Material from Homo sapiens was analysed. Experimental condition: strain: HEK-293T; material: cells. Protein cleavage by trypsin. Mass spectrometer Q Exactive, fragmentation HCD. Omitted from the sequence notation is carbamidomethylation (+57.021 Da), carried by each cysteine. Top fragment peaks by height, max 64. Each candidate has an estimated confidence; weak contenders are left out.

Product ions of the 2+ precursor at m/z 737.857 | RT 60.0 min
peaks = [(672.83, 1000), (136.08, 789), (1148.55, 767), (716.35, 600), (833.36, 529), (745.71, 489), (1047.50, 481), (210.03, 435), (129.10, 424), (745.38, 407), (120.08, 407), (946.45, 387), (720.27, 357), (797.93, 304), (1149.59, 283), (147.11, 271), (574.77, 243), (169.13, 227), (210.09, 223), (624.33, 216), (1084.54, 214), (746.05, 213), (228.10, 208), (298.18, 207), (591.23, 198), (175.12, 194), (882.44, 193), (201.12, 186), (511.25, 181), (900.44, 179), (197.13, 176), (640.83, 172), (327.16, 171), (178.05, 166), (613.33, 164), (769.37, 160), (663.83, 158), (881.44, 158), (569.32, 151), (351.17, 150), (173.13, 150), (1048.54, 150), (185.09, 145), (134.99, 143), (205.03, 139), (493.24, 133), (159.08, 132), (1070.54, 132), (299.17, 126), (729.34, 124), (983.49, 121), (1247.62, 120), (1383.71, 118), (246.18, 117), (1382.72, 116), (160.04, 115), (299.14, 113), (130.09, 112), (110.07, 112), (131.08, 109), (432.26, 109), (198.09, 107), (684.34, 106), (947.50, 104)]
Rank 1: (+43.01)-SPVTTLLECM(+15.99)HK
Conf.: 80%
Alternative assignments: (+43.01)-SPVTTLLECMH(+15.99)K (5%); other (15%)
Same sequence; the site is what is uncertain.
Protein: Double-stranded RNA-specific adenosine deaminase (ADAR, P55265); Residues: 614-625; Organism: Homo sapiens; Precursor neutral mass: 1473.699 Da
Peak assignments (first sequence):
110.07,immonium H
129.10,y1-H2O
130.09,y1-NH3
147.11,y1
210.09,b2-H2O
228.10,b2
298.18,PVT internal
299.17,a3
327.16,b3
511.25,b5-H2O
574.77,y9^2+
591.23,y4
624.33,b6-H2O
640.83,y11-CH4SO^2+
663.83,y11-H2O^2+
672.83,y11^2+
720.27,y5
729.34,precursor-NH3^2+
769.37,y6-CH4SO
833.36,y6
946.45,y7
983.49,y8-CH4SO
1047.50,y8
1084.54,y9-CH4SO
1148.55,y9
1247.62,y10